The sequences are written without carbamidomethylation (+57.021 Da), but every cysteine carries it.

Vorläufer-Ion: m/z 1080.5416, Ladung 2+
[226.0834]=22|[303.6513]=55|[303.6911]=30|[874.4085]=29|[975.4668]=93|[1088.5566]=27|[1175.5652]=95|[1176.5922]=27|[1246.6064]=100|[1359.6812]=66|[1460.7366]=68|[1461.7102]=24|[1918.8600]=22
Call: IQSENQTLASITFQNYFR - 0.90
Calculated mass: 2159.0647 Da
Error: +1.8 ppm
Share of listed intensity explained: 73%
Neutral mass: 2159.069 Da
Order not fixed by the main ion series: I1-Q6, F13-R18
Assignments: 874.4085 [y6]; 975.4668 [y7 +T]; 1088.5566 [y8 +I]; 1175.5652 [y9 +S]; 1246.6064 [y10 +A]; 1359.6812 [y11 +L]; 1460.7366 [y12 +T]

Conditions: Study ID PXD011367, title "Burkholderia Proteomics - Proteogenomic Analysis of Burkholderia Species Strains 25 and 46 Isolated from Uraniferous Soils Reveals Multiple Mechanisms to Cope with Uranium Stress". In terms of species, the sample is from Burkholderia sp. H5.7(2011). Recorded for this sample: strain: SRS-46; genome: SAMN08567954; material: cells; treatment: uranyl nitrate; dose: 1000 µM uranium; time: 1 day; medium: 4 M medium with 0.04% yeast extract. Proteolytic enzyme: trypsin. Data acquired on Q Exactive.